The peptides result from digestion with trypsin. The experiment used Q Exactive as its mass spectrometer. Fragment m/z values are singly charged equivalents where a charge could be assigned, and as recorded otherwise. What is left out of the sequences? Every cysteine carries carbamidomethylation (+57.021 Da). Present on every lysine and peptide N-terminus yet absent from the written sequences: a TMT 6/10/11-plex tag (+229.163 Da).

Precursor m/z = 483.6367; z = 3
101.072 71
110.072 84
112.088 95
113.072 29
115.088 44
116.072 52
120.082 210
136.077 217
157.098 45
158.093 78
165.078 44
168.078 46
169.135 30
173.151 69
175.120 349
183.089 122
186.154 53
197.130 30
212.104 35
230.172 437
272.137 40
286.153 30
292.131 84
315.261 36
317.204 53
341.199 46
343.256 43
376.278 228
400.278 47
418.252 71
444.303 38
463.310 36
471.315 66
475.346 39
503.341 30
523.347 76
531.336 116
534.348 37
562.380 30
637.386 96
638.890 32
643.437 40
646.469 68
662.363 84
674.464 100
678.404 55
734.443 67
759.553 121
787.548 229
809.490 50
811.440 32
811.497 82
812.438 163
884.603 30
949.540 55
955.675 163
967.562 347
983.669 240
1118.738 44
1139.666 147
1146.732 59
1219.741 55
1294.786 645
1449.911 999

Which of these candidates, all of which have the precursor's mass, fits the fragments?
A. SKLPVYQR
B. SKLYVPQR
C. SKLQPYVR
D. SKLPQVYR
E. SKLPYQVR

(A)

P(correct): 0.99
Peaks accounted for: 175.120 [y1], 662.363 [y5], 317.204 [b1], 674.464 [b2], 787.548 [b3], 884.603 [b4], 983.669 [b5], 1146.732 [b6], 158.093 [y1-NH3], 286.153 [y2-NH3], 646.469 [a2], 759.553 [a3], 955.675 [a5], 1118.738 [a6], 101.072 [imm Q], 112.088 [imm R-NH3], 136.077 [imm Y], 230.172 [whole tag]